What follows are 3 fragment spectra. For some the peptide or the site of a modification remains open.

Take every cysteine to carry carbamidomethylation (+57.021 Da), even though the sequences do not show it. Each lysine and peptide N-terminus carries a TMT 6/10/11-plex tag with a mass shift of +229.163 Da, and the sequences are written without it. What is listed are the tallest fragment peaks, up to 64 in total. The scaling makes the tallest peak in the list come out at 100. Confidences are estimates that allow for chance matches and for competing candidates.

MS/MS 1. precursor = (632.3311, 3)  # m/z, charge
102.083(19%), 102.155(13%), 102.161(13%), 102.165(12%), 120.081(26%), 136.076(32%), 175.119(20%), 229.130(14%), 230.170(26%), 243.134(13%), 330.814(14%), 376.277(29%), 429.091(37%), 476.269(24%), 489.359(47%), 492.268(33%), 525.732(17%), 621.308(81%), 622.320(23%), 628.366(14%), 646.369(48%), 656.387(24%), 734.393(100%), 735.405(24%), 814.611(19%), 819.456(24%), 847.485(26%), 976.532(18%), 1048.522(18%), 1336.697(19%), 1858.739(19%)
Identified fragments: y1 175.119, y4 476.269, y6 646.369, y10 1048.522, b2 492.268, b3 621.308, b4 734.393, b5 847.485, b6 976.532, y2-NH3 229.130, EI internal 243.134, imm F 120.081, whole tag 230.170
Plausible peptides:
1. FDEILEASDGIMVAR (confidence 99%)
Formula: C80[13C]4H136N19[15N]O27S; Residues the ladder does not order: F1-D2, A7-D9, G10-I11, M12-A14

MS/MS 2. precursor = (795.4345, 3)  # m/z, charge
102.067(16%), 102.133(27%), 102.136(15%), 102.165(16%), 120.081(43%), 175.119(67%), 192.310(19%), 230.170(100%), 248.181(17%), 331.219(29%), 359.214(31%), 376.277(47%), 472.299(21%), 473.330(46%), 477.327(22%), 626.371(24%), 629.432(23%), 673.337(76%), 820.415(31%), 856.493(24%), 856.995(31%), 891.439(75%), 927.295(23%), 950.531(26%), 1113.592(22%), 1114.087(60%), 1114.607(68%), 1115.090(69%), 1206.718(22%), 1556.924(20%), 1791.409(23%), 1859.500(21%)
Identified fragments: y1 175.119, y9++ 626.371, y13++ 856.493, b1 359.214, b4 673.337, b5 820.415, b6 891.439, b14-H2O++ 950.531, a1 331.219, imm F 120.081, whole tag 230.170, y13++ iso1 856.995
Plausible peptides:
1. EQADFAIEALAKATYER (confidence 45%)
2. EQADFALEALAKATYER (confidence 45%)
Leucine and isoleucine cannot be told apart here.

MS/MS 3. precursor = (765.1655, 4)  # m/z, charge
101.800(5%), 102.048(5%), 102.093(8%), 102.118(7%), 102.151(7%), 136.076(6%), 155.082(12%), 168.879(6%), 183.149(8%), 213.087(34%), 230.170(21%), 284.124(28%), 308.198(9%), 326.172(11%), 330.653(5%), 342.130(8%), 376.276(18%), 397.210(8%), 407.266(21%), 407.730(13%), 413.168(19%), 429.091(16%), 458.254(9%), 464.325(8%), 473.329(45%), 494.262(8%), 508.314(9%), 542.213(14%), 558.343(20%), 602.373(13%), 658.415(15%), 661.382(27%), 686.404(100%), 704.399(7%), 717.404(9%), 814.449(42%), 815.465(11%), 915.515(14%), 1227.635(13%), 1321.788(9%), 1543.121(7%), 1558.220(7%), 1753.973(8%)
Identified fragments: y1 376.276, y2 473.329, y3 602.373, y4 717.404, y5 814.449, y5++ 407.730, y6++ 458.254, y10++ 661.382, b4 558.343, b5 686.404, PG internal 155.082, PD internal 213.087, PGE internal 284.124, PPL internal 308.198, LPD internal 326.172, PDE internal 342.130, PDIA internal 397.210, PPLV internal 407.266, PGEE internal 413.168, PDIAP internal 494.262, PPLVT internal 508.314, PGEEE internal 542.213, whole tag 230.170
Plausible peptides:
1. GTGLQPGEEELPDIAPPLVTPDEPK (confidence 90%)
Formula: C131[13C]8H223N29[15N]2O45; From protein: Ubiquitin carboxyl-terminal hydrolase (Usp5, A6ILL7); Residues the ladder does not order: G1-L4, P6-A15, P16-V19

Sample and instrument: The sample was obtained from Rattus norvegicus. Digestion of the proteins employed trypsin. Acquisition instrument: LTQ Orbitrap Elite.